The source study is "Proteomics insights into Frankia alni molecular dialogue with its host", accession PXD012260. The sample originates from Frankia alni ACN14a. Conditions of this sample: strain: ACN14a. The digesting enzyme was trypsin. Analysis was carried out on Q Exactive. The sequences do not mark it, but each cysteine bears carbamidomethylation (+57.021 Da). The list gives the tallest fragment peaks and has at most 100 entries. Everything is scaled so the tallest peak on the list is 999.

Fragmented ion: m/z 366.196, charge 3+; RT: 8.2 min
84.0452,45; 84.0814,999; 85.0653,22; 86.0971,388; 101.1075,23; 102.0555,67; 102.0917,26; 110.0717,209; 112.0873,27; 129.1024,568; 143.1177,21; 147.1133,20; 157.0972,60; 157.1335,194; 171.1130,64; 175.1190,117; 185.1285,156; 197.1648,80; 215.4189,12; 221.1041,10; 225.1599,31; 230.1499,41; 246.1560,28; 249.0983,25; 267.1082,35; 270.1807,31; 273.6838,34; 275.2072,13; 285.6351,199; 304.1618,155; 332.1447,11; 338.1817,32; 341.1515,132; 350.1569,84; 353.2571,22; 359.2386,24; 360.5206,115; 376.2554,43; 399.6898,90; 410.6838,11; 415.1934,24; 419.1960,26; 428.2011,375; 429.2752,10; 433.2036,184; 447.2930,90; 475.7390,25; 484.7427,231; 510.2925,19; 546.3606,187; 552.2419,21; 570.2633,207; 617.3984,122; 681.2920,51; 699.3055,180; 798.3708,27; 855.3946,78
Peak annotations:
y1+	175.1190
y2+	304.1618
y3+	433.2036
y4+	570.2633
y4++	285.6351
y5+	699.3055
y5++	350.1569
y6+	798.3708
y6++	399.6898
y7+	855.3946
y7++	428.2011
y8++	484.7427
y3-H2O+	415.1934
y5-H2O+	681.2920
y5-H2O++	341.1515
y7-H2O++	419.1960
y8-H2O++	475.7390
b2-NH3+	225.1599
b5-NH3+	510.2925
a1+	101.1075
precursor-NH3+++	360.5206
int. GV-CO	129.1024
int. LG-CO	143.1177
int. GV	157.0972
int. LG	171.1130
int. EH-H2O	249.0983
int. EH	267.1082
int. LGV	270.1807
Imm-E-H2O	84.0452
Imm-K-NH3	84.0814
Imm-L/I	86.0971
Imm-E	102.0555
Imm-H	110.0717
Imm-R-NH3	112.0873
Candidate: KLGVEHEER (confidence 0.99)
Modifications: none
Formula: C46H77N15O16
Explained intensity: 80%
Cleavages seen: 8 of 8
Observed mass: 1095.566 Da
Stretches of unproven order: none